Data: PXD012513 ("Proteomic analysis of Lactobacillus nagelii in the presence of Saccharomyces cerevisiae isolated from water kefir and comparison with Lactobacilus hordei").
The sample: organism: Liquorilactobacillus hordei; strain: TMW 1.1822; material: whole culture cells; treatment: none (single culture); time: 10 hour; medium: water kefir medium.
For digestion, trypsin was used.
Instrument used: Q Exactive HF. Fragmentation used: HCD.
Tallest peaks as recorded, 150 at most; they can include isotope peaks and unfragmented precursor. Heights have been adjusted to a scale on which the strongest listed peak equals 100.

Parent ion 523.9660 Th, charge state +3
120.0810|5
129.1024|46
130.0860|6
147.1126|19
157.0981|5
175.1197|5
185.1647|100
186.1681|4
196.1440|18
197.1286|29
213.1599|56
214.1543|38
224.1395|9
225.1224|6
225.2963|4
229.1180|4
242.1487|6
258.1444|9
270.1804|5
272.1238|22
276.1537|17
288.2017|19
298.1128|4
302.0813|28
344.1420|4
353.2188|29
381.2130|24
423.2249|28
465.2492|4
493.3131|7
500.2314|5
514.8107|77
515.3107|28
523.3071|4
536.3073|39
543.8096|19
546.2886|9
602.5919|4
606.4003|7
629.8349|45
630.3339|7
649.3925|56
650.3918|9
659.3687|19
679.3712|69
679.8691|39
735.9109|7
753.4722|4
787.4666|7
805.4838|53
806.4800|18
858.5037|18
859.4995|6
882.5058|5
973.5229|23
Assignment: VLVGDIDAKLEELR
Certainty: high, 99%
Other contenders: none in contention
Modified residues: none | Calculated mass: 1568.8774 Da | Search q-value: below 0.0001 | Measured neutral mass: 1568.876 Da | Residues the ladder does not order: G4-D5
Fragment assignments:
- y1, 175.1197
- y2, 288.2017
- y4, 546.2886
- y5, 659.3687
- y6, 787.4666
- y7, 858.5037
- y8, 973.5229
- y9++, 543.8096
- y11++, 629.8349
- y12++, 679.3712
- y13++, 735.9109
- b2, 213.1599
- a2, 185.1647
- LVG internal, 270.1804
- VGD internal, 272.1238
- DID internal, 344.1420
- a2 isotope, 186.1681
- y11++ isotope, 630.3339
- y12++ isotope, 679.8691
- y7 isotope, 859.4995